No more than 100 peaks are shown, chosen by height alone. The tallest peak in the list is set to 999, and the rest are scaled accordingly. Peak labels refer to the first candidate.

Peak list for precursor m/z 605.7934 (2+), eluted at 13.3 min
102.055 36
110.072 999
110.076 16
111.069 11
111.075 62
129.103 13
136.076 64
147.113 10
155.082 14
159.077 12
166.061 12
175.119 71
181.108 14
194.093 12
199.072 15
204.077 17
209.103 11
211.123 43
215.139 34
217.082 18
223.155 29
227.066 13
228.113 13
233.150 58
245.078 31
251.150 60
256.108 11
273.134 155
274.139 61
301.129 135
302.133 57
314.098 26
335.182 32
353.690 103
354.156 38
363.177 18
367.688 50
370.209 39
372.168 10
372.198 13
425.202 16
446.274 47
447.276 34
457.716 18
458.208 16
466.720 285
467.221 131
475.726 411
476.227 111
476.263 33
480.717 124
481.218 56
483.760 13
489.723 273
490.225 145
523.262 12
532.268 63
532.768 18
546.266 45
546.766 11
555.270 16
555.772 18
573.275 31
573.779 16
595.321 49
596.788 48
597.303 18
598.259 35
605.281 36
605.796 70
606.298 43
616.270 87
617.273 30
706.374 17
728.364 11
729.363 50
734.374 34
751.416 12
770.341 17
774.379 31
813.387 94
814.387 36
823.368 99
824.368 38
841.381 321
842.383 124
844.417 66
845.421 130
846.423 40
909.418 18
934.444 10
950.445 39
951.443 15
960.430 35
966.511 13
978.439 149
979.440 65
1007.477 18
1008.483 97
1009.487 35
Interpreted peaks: 233.150 y2, 370.209 y3, 595.321 y6, 751.416 y7, 966.511 y9, 483.760 y9++, 245.078 b2, 616.270 b5, 770.341 b7, 841.381 b8, 978.439 b9, 489.723 b9++, 546.266 b10++, 215.139 y2-H2O, 532.268 y10-H2O++, 227.066 b2-H2O, 314.098 b3-H2O, 598.259 b5-H2O, 823.368 b8-H2O, 960.430 b9-H2O, 480.717 b9-H2O++, 102.055 a1, 217.082 a2, 813.387 a8, 950.445 a9, 596.788 precursor-H2O++, 605.796 precursor++, 155.082 internal-PG, 181.108 internal-AH-CO, 209.103 internal-AH, 223.155 internal-HL-CO, 251.150 internal-HL, 363.177 internal-PGAH, 372.198 internal-SQR, 476.263 internal-PGAHL, 110.072 imm(H), 111.075 imm(H) M+1, 481.218 b9-H2O++ M+1, 490.225 b9++ M+1, 532.768 y10-H2O++ M+1, 546.766 b10++ M+1, 606.298 precursor++ M+1, 617.273 b5 M+1, 814.387 a8 M+1, 824.368 b8-H2O M+1, 842.383 b8 M+1, 951.443 a9 M+1, 979.440 b9 M+1
Top candidate: EDSQRPGAHLT, 0.99
Chemical formula: C49H79N17O19
Monoisotopic mass: 1209.5738 Da
Precursor mass error: -1.3 ppm
Matched intensity: 57%
Bonds covered: 7 of 10
Neutral mass: 1209.572 Da

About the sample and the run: Sample origin: Homo sapiens. Cleaved with trypsin. Spectra were recorded on Q Exactive HF using HCD fragmentation.